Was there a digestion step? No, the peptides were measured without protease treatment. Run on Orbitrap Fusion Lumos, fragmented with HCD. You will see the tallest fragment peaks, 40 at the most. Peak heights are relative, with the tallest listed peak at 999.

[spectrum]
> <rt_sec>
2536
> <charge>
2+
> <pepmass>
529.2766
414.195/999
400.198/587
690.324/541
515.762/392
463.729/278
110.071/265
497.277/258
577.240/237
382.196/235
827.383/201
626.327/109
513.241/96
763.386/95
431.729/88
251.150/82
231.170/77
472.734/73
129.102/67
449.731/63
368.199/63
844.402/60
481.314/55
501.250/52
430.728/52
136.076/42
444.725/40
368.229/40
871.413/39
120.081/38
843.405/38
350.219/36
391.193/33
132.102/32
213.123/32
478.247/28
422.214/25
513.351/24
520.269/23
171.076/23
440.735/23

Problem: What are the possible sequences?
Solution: ARM[Oxidation]SDLHVL (confidence 0.99)

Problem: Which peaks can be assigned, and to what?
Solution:
m/z 132.102: y(1)
m/z 231.170: y(2)
m/z 368.229: y(3)
m/z 481.314: y(4)
m/z 577.240: b(5)
m/z 690.324: b(6)
m/z 827.383: b(7)
m/z 414.195: b(7)(2+)
m/z 463.729: b(8)(2+)
m/z 350.219: y(3)-H2O
m/z 513.241: b(5)-CH4SO
m/z 626.327: b(6)-CH4SO
m/z 763.386: b(7)-CH4SO
m/z 497.277: prec-CH4SO(2+)
m/z 520.269: prec-H2O(2+)
m/z 251.150: internal LH
m/z 110.071: imm(H)

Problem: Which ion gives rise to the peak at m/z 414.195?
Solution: The ion b(7)(2+) gives the peak at m/z 414.195; it corresponds to the first 7 residues (ARMSDLH), charge 2+.

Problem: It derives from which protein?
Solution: Factor VII-activating protease (HABP2, Q14520), residues 3 to 11.

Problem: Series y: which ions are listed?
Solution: y1, y2, y3 and y4.

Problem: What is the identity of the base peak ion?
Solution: The ion at m/z 414.195 is b(7)(2+), corresponding to the first 7 residues (ARMSDLH), charge 2+.